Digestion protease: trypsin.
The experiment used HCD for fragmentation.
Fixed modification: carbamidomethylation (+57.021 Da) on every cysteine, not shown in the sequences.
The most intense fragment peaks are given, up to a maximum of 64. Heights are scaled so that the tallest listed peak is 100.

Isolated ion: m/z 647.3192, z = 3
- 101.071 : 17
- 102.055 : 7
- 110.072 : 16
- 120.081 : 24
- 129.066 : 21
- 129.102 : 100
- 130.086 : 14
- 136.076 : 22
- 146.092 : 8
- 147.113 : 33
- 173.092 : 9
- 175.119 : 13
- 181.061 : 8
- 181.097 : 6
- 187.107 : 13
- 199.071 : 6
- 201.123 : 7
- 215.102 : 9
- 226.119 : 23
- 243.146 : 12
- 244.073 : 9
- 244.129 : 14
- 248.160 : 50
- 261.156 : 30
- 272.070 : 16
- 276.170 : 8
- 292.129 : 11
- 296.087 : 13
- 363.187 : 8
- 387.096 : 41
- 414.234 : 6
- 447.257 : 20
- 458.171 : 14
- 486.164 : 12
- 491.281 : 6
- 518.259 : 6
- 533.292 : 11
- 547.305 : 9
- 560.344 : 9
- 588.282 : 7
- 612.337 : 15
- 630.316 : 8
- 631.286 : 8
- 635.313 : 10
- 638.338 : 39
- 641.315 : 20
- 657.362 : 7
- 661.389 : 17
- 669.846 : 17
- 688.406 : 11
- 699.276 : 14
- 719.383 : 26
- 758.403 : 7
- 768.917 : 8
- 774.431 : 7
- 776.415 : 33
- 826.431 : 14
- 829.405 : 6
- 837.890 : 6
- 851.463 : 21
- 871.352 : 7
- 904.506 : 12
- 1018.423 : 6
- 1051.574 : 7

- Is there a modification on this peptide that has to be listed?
  Yes, deamidation on N11.

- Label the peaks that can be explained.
  147.113 y1+ +K, 248.160 y2+ +T, 363.187 y3+ +D, 491.281 y4+ +K, 661.389 y6+ +GL, 776.415 y7+ +N[Deamidated], 904.506 y8+ +K, 1051.574 y9+ +F, 612.337 y11++ +TA, 669.846 y12++ +D, 719.383 y13++ +V, 768.917 y14++ +V, 826.431 y15++ +D, 129.102 y1-H2O+, 130.086 y1-NH3+, 173.092 y3-H2O++, 758.403 y7-H2O+, 272.070 b2-NH3+, 387.096 b3-NH3+, 486.164 b4-NH3+, 699.276 b6-H2O+, 1018.423 b9-H2O+, 837.890 b15-H2O++, 101.071 a1+, 641.315 p-H2O+++, 187.107 DV-CO internal, 215.102 DV internal, 244.129 KN[Deamidated] internal, 276.170 FK internal, 414.234 KN[Deamidated]GL internal, 120.081 F immonium

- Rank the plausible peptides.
  QCDVVDTAFKN[Deamidated]GLKDTK 99%

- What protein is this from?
  Tektin-1 (TEKT1, Q969V4), residues 256 to 272.

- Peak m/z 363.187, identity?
  At m/z 363.187 the ion is y3+, which denotes the last 3 residues (DTK), charge 1+.

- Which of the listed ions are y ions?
  y1, y2, y3, y4, y6, y7, y8, y9, y11, y12, y13, y14 and y15.

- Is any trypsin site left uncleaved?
  Yes, 2: after K10 and K14.